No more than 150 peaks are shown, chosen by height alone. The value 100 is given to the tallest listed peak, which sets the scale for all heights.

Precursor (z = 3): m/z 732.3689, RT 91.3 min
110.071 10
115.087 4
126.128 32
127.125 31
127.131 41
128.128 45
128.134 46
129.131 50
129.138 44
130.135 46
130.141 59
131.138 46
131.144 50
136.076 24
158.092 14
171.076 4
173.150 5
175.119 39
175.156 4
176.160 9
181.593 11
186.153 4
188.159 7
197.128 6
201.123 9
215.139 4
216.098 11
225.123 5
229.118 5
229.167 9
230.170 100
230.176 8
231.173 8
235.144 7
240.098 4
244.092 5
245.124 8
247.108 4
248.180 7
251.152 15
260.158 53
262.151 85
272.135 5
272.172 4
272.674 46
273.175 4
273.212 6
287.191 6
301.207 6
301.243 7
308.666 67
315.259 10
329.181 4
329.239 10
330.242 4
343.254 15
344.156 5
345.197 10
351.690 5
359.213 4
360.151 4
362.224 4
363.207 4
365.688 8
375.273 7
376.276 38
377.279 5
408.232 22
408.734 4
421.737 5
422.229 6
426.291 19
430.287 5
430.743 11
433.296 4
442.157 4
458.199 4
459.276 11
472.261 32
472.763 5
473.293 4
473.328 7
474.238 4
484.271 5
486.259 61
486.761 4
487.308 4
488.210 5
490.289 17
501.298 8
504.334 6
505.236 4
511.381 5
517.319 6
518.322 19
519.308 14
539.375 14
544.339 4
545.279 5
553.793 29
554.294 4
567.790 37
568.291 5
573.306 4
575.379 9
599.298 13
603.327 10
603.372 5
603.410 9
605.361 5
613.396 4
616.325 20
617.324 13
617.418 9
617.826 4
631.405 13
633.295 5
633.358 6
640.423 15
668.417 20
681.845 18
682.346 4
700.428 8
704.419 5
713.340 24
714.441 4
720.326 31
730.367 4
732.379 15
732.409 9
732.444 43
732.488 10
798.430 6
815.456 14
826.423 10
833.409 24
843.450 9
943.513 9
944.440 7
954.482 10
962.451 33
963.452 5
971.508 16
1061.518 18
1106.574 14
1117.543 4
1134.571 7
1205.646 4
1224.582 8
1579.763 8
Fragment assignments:
ion	m/z
y1 +R	175.119
y2 +S	262.151
y4 +QD	505.236
y5 +Q	633.295
y6 +S	720.326
y7 +L	833.409
y8 +E	962.451
y9 +V	1061.518
y10 +Y	1224.582
y14	1579.763
b1 +[TMT6plex]-D	345.197
b2 +R	501.298
b2++	251.152
b3 +D	616.325
b3++	308.666
b5 +GG	730.367
b5++	365.688
b6 +I	843.450
b6++	422.229
b7 +Q	971.508
b7++	486.259
b8 +Y	1134.571
b8++	567.790
b10++ +VE	681.845
y1-NH3	158.092
y2-NH3	245.124
y3-NH3	360.151
y4-NH3	488.210
y8-H2O	944.440
b2-NH3	484.271
b3-NH3	599.298
b5-NH3	713.340
b6-NH3	826.423
b7-NH3	954.482
b8-NH3	1117.543
a6	815.456
a7	943.513
a8	1106.574
int LS	201.123
int SQ	216.098
int VE	229.118
int QD	244.092
int RD	272.135
int LSQ	329.181
int SQQ	344.156
immonium Y	136.076
intact tag	230.170
reporter ion	126.128
reporter ion	127.125
reporter ion	127.131
reporter ion	128.128
reporter ion	128.134
reporter ion	129.131
reporter ion	129.138
reporter ion	130.135
reporter ion	130.141
reporter ion	131.138
reporter ion	131.144
intact tag isotope	231.173
b7++ isotope	486.761
b8++ isotope	568.291
b3 isotope	617.324
b10++ isotope	682.346
y8 isotope	963.452
Rank 1: [TMT6plex]-DRDGGIQYVELSQQDSR (prob. 99%)
Modifications: a TMT 6/10/11-plex tag on the N-terminus
Precursor mass error: +1.4 ppm
Explained intensity: 62%
Bonds covered: 14 of 16
Precursor neutral mass: 2194.085 Da

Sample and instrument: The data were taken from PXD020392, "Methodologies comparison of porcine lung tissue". The material is from Sus scrofa domesticus. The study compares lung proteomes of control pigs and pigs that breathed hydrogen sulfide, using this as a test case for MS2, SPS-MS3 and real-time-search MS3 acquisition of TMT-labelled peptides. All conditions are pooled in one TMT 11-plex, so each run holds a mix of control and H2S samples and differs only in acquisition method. Conditions of this sample: material: lung tissue; tmt mix: control and hydrogen sulfide inhalation lung samples; fraction: fraction 4. Digested with trypsin. Measured on Orbitrap Fusion Lumos (HCD).